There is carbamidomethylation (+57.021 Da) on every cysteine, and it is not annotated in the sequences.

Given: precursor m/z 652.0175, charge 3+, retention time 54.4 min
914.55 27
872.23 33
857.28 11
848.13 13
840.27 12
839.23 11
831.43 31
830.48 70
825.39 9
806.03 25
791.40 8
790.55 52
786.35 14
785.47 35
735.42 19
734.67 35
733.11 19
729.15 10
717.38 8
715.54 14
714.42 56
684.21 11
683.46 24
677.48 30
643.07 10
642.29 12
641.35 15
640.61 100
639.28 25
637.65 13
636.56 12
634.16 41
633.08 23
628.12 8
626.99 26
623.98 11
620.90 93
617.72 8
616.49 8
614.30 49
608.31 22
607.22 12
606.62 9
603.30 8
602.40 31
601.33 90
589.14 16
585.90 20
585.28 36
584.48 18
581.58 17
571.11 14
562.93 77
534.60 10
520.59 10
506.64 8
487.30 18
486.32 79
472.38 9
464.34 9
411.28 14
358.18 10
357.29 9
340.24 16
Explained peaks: y4 at 486.32, y5 +D at 601.33, y6 +L at 714.42, y7 +A at 785.47, y8 +E at 914.55, y10(2+) +PL at 562.93, y16(3+) at 614.30, b5 at 616.49, b7 +DV at 830.48, b8(2+) +P at 464.34, b10(2+) +LE at 585.28, b11(2+) +A at 620.90, b12(2+) +L at 677.48, y4 iso1 at 487.30, y5 iso1 at 602.40, y6 iso1 at 715.54, y7 iso1 at 786.35, b7 iso1 at 831.43
Likeliest peptide: IQMKDDVPLEALDPLTR, 0.99
PTMs: none
Chemical formula: C85H144N22O28S
Theoretical neutral mass: 1953.0241 Da
Cleavages seen: 9 of 16
Measured neutral mass: 1953.031 Da

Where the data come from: The sample originates from Trypanosoma brucei brucei TREU927. Enzymatic digestion was performed using trypsin. MS/MS acquired on LTQ Orbitrap Elite. MS2 resolution: low (0.5 m/z tolerance).